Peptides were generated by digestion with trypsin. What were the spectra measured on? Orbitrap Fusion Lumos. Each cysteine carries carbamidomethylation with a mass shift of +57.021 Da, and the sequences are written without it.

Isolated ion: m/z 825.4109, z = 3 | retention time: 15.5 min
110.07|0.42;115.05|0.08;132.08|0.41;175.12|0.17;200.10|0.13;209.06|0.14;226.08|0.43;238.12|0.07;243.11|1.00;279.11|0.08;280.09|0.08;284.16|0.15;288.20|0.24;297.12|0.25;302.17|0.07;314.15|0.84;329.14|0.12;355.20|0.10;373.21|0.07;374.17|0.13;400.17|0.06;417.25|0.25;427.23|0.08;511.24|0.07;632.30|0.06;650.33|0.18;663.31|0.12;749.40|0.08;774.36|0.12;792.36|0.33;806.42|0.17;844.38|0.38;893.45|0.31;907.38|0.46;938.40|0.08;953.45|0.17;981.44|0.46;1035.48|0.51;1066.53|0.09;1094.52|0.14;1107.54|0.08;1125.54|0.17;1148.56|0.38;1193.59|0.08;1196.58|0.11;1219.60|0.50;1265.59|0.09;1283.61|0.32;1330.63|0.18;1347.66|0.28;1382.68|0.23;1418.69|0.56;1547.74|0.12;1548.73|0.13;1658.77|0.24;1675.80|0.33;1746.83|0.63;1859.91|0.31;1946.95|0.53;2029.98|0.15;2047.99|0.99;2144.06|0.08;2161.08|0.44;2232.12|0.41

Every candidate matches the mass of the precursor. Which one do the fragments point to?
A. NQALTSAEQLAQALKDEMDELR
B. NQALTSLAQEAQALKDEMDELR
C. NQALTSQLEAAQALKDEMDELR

Candidate B, NQALTSLAQEAQALKDEMDELR.

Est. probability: 0.99
Peak assignments: {"175.12": "y_1", "200.10": "internal-QA", "226.08": "b_2-NH3", "243.11": "b_2", "284.16": "internal-LTS-H2O", "288.20": "y_2", "297.12": "b_3-NH3", "302.17": "internal-LTS", "314.15": "b_3", "329.14": "internal-AQE", "373.21": "internal-ALTS", "417.25": "y_3", "427.23": "b_4", "663.31": "y_5", "774.36": "y_13²⁺", "792.36": "y_6", "907.38": "y_7", "1035.48": "y_8", "1148.56": "y_9", "1219.60": "y_10", "1330.63": "y_11-NH3", "1347.66": "y_11", "1418.69": "y_12", "1547.74": "y_13", "1548.73": "y_13 iso1", "1658.77": "y_14-NH3", "1675.80": "y_14", "1746.83": "y_15", "1859.91": "y_16", "1946.95": "y_17", "2029.98": "y_18-H2O", "2047.99": "y_18", "2144.06": "y_19-NH3", "2161.08": "y_19", "2232.12": "y_20"}